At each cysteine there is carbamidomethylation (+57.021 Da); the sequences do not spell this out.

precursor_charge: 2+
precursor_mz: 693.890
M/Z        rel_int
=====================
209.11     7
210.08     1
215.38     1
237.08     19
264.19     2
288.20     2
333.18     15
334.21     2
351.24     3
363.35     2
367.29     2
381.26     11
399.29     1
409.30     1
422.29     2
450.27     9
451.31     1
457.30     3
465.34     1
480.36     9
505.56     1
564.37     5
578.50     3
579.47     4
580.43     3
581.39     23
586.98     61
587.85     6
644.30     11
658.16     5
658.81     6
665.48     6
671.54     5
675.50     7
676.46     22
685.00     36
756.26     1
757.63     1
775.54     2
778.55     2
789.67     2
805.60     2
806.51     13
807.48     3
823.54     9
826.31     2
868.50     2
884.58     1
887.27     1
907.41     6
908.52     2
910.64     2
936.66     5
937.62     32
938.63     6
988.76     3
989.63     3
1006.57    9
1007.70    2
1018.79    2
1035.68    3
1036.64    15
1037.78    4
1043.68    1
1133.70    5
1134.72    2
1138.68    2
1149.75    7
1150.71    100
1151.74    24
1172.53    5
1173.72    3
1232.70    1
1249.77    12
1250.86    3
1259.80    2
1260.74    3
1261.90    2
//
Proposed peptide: HVNVNEITVR(+10.01)PV
Conf.: almost certain
Other candidates: none found
PTMs: a heavy SILAC label on R10
Explained intensity: 78%
Bonds covered: 9 of 11
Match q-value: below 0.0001
Protein: Uncharacterized oxidoreductase SAV2478 (SAV2478, Q99RF5)
Location: 220-231
Species: Staphylococcus aureus
Measured neutral mass: 1385.765 Da
Interpreted peaks: 381.26 = y3 | 480.36 = y4 | 581.39 = y5 | 823.54 = y7 | 937.62 = y8 | 1036.64 = y9 | 1150.71 = y10 | 1249.77 = y11 | 237.08 = b2 | 351.24 = b3 | 450.27 = b4 | 907.41 = b8 | 1006.57 = b9 | 586.98 = b10++ | 363.35 = y3-H2O | 676.46 = y6-H2O | 1133.70 = y10-NH3 | 333.18 = b3-H2O | 675.50 = b6-H2O | 209.11 = a2 | 422.29 = a4 | 806.51 = b7 or y7-NH3 | 685.00 = prec-H2O++ | 451.31 = b4 iso1 | 908.52 = b8 iso1 | 938.63 = y8 iso1 | 1007.70 = b9 iso1 | 1037.78 = y9 iso1 | 1134.72 = y10-NH3 iso1 | 1151.74 = y10 iso1 | 1250.86 = y11 iso1

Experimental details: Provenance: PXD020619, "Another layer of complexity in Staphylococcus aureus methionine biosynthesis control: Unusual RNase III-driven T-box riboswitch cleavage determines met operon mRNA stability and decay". Taxon: Staphylococcus aureus subsp. aureus str. Newman. Glass-bead lysis, TCEP reduction, iodoacetamide alkylation, tryptic in-solution digest, C18 ZipTip desalting; nanoLC (20 cm C18, 180 min acetonitrile gradient) on Orbitrap Elite/Velos Pro, full scan at 60,000 resolution, top-20 CID MS/MS in ion trap. Conditions of this sample: strain: Newman; material: cells; medium: chemically defined medium without methionine; treatment: methionine addition after methionine deprivation; dose: 10 mM methionine. The protease used was trypsin. Fragment m/z values are accurate only to about 0.5.